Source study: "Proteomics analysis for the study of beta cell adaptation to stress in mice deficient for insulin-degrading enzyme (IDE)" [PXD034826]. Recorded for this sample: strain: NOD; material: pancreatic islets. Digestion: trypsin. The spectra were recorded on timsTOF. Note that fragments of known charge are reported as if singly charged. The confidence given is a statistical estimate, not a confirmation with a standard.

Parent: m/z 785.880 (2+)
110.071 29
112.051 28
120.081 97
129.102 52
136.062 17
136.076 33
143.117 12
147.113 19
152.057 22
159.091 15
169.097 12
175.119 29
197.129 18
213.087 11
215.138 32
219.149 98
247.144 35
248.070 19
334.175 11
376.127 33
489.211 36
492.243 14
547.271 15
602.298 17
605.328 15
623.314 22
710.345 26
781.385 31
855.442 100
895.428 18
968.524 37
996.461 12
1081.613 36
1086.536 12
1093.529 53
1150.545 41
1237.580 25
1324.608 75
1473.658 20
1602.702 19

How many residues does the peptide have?
The peptide has 15 residues.

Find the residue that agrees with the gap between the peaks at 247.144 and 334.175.
The gap equals 87.031 and corresponds to serine (S), which has a residue mass of 87.032.

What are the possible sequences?
FVSSGPTNASAFTER, probability 99%

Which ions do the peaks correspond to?
a2 at 219.149; immonium F at 120.081; y13 at 1324.608; y10 at 1093.529; y11 at 1150.545; b2 at 247.144; y7 at 781.385; y1 at 175.119; y6 at 710.345; y12 at 1237.580; y5 at 623.314; y8 at 895.428; y10^2 at 547.271; y9 at 996.461; b3 at 334.175